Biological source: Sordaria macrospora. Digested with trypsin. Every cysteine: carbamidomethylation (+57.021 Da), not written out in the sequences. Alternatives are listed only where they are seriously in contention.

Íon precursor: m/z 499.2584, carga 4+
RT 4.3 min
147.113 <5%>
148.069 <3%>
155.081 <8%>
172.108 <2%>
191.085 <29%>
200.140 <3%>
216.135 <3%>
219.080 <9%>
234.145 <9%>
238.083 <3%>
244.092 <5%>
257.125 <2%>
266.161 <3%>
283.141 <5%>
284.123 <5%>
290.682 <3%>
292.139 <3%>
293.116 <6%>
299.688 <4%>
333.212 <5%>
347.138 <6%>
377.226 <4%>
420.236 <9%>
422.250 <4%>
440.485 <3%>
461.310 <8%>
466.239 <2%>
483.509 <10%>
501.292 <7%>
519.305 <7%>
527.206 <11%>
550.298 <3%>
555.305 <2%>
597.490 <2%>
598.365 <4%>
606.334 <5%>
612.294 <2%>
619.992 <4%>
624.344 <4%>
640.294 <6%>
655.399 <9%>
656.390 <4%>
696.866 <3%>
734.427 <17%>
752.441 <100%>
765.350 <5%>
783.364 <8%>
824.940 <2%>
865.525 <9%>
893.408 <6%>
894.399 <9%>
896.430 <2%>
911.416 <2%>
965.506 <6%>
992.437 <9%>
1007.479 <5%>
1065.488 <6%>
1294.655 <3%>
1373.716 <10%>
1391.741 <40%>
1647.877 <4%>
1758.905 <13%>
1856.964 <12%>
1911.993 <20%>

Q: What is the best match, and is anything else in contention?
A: M(ox)AQGAKPGEGGELPGHKVSK
Match probability: 99%

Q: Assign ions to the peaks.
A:
* 147.113 = y1
* 234.145 = y2
* 333.212 = y3
* 461.310 = y4
* 598.365 = y5
* 299.688 = y5++
* 752.441 = y7
* 865.525 = y8
* 1391.741 = y14
* 1647.877 = y17
* 219.080 = b2
* 347.138 = b3
* 216.135 = y2-H2O
* 290.682 = y5-H2O++
* 734.427 = y7-H2O
* 1373.716 = y14-H2O
* 1758.905 = y18-NH3
* 155.081 = b2-CH4SO
* 283.141 = b3-CH4SO
* 1065.488 = b12-CH4SO
* 191.085 = a2
* 200.140 = AK internal
* 244.092 = GEG internal
* 257.125 = AQG internal
* 266.161 = HK internal
* 284.123 = PGE internal
* 292.139 = PGH internal
* 420.236 = PGHK internal
* 422.250 = GHKV internal
* 519.305 = PGHKV internal
* 527.206 = PGEGGE internal
* 606.334 = PGHKVS internal

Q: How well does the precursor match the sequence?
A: The calculated m/z is 499.2586, so the error is -0.3 ppm.

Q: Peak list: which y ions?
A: y1, y2, y3, y4, y5, y7, y8, y14 and y17.